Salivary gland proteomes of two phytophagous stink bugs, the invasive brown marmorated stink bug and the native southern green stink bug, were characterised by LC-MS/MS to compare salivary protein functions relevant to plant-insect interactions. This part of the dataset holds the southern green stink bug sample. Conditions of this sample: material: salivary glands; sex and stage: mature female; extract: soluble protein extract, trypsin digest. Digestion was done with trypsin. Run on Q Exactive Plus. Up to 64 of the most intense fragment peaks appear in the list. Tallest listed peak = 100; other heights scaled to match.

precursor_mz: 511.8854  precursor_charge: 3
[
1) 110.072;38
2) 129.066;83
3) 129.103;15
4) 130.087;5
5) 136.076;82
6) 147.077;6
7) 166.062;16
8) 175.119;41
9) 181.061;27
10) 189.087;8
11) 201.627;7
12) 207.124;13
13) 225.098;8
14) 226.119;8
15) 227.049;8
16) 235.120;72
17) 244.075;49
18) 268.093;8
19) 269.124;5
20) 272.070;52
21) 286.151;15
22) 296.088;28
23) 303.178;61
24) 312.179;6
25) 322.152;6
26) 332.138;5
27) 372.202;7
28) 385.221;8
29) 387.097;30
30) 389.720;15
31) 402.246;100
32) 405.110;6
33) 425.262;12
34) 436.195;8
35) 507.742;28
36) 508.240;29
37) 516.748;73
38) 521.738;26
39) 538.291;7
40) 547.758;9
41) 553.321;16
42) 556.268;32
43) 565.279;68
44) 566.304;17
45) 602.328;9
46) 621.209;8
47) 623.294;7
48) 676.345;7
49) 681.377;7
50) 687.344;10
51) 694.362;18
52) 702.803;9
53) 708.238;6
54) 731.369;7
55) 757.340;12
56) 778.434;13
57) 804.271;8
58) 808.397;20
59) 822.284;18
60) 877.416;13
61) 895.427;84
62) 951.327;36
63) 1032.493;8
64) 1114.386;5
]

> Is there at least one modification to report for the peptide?
Yes, the peptide carries carbamidomethylation on C2.

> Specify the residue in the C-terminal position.
Arginine, R.

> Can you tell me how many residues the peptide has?
Residues: 12.

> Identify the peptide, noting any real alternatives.
EC(+57.02)DPHSNEYVQR
Confidence in the match: near certain
Also possible: n/a

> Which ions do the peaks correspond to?
110.072 is imm(H), 136.076 is imm(Y), 175.119 is y1, 201.627 is y3^2, 207.124 is internal PH-CO, 225.098 is internal HS, 235.120 is internal PH, 272.070 is b2-H2O, 286.151 is y2-NH3, 303.178 is y2, 322.152 is internal PHS, 385.221 is y3-NH3, 387.097 is b3-H2O, 402.246 is y3, 405.110 is b3, 436.195 is internal PHSN, 507.742 is y8-H2O^2, 508.240 is y8-NH3^2, 516.748 is y8^2, 556.268 is y9-H2O^2, 565.279 is y9^2, 621.209 is b5-H2O, 676.345 is y5-H2O, 694.362 is y5, 702.803 is y11^2, 708.238 is b6-H2O, 808.397 is y6, 822.284 is b7-H2O, 877.416 is y7-H2O, 895.427 is y7, 951.327 is b8-H2O, 1032.493 is y8, 1114.386 is b9-H2O